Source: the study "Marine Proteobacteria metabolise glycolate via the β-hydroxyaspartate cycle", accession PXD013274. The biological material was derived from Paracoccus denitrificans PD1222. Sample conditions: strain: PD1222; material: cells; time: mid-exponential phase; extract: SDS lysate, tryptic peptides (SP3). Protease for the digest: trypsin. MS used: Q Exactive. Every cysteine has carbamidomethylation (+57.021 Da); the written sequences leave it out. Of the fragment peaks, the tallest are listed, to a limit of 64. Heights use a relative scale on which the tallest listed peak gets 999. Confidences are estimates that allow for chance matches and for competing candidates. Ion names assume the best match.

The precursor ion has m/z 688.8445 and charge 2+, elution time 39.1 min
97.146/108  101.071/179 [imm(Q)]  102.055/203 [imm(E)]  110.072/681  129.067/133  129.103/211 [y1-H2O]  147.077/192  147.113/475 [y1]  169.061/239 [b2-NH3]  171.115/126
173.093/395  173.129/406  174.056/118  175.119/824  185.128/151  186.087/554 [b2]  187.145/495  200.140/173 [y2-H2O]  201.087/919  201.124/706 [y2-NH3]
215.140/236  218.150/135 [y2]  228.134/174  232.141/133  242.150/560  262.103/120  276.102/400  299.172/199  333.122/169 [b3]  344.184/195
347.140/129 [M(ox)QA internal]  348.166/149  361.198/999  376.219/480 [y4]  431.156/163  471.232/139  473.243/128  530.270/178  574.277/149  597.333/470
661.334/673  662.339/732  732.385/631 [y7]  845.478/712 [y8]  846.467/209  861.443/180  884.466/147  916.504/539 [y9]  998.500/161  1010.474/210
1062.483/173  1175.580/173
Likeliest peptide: GQM(ox)QAIEQVSAAK
Certainty: 99%
Molecular formula: C56H97N17O21S
Explained intensity: 32%
Backbone bonds with an ion: 8 of 12
Species: Paracoccus denitrificans
Residues the ladder does not order: G1-Q2, E7-V9, S10-A11